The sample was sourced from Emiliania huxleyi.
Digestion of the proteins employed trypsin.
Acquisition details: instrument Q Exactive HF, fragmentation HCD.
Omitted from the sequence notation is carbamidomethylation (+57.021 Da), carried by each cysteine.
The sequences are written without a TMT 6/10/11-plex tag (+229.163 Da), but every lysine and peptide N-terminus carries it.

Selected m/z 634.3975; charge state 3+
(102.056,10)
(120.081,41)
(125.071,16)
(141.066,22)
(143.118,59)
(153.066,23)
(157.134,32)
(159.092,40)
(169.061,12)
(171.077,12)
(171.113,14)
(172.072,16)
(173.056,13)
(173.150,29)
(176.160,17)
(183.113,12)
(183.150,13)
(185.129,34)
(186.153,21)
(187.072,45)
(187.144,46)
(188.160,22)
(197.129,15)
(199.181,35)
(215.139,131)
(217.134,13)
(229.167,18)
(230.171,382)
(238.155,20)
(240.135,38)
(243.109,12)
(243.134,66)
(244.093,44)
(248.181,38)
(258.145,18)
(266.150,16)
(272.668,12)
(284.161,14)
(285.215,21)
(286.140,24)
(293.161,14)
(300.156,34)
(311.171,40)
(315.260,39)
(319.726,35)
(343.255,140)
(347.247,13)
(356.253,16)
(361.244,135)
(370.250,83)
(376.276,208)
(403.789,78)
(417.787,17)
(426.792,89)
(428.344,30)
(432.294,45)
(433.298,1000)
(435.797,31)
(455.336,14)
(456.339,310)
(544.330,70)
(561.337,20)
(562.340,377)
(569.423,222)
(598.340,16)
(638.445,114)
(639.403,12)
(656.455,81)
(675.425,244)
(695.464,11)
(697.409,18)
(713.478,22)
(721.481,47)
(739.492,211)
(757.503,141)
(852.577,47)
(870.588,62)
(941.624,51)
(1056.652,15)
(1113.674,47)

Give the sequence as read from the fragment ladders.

Neutral precursor mass: 1900.171 Da, from m/z 634.3975 at charge 3+.

y series from the C-terminal end, starting value H2O + H+ (19.018):
y1 376.276: +357.258 = K(+229.16)
y2 433.298: +57.022 = G
y3 562.340: +129.042 = E
y4 675.425: +113.085 = L/I
Delta (MH+ - last y): 1225.75 = an unresolved gap

b ions: N-terminus first, starting mass one proton (1.007):
b1 343.255: +342.248 = L/I with the terminal +229.16
b2 456.339: +113.084 = L/I
b3 569.423: +113.084 = L/I
b4 656.455: +87.032 = S
b5 757.503: +101.048 = T
b6 870.588: +113.085 = L/I
b7 941.624: +71.036 = A
b8 1056.652: +115.028 = D
b9 1113.674: +57.022 = G

Between the cleavages of b 1113.674 and y 675.425, by the precursor mass: 113.09 = L/I

LIISTLADGILEGK, calculated mass 1900.165 Da, is the peptide that was matched. These steps cannot tell L from I.

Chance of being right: 99%
Peaks accounted for: 102.06 immonium E, 143.12 GI-28 internal, 157.13 LA-28 internal, 171.11 GI internal, 173.06 DG internal, 185.13 LA internal, 187.07 AD internal, 187.14 TL-28 internal, 197.13 TL-18 internal, 215.14 TL internal, 230.17 whole tag, 243.13 LE internal, 244.09 ADG internal, 272.67 y3-18^2, 286.14 DGI internal, 300.16 LAD internal, 315.26 a1, 343.26 b1, 376.28 y1, 428.34 a2, 433.30 y2, 456.34 b2, 544.33 y3-18, 562.34 y3, 569.42 b3, 638.45 b4-18, 656.46 b4, 675.43 y4, 739.49 b5-18, 757.50 b5, 852.58 b6-18, 870.59 b6, 941.62 b7, 1056.65 b8, 1113.67 b9